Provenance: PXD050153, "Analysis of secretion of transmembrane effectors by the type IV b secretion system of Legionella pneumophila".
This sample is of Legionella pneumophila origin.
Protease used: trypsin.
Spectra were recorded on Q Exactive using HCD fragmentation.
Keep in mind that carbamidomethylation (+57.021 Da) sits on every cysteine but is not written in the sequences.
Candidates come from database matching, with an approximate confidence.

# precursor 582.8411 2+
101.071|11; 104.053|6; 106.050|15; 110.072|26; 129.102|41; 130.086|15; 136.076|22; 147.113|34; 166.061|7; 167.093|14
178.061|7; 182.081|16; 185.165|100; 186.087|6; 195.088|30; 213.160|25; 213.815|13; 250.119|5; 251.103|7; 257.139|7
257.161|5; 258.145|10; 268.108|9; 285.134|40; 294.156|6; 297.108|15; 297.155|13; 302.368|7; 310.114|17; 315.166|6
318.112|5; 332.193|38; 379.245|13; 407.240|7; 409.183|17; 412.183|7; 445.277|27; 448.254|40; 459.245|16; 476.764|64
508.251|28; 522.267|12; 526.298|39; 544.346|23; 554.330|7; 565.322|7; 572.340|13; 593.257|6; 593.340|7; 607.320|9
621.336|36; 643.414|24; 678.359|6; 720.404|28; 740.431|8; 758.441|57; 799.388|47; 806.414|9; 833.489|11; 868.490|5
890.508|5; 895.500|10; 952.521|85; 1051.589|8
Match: IVGHDVVIGQK (confidence 0.99)
Mods: none; Theoretical neutral mass: 1163.6663 Da; Error: +1.2 ppm; Intensity explained: 72%; Bonds covered: 10 of 10; Neutral mass: 1163.668 Da
Peak labels: 185.165 is a2; 952.521 is y9; 476.764 is y9^2+; 758.441 is y7; 129.102 is y1-H2O; 448.254 is y8^2+; 526.298 is y10^2+; 332.193 is y3; 621.336 is b6; 147.113 is y1; 195.088 is int. GH; 720.404 is b7; 445.277 is y4; 110.072 is immonium H; 213.160 is b2; 643.414 is y6; 544.346 is y5; 310.114 is int. GHD; 409.183 is int. VGHD; 130.086 is y1-NH3; 167.093 is int. GH-CO; 379.245 is a4; 522.267 is b5; 101.071 is immonium Q; 833.489 is b8; 258.145 is y2-NH3; 895.500 is y8; 1051.589 is y10; 740.431 is y7-H2O; 407.240 is b4; 593.340 is a6; 186.087 is int. GQ; 294.156 is int. VGH; 315.166 is y3-NH3; 890.508 is b9; 257.161 is y2-H2O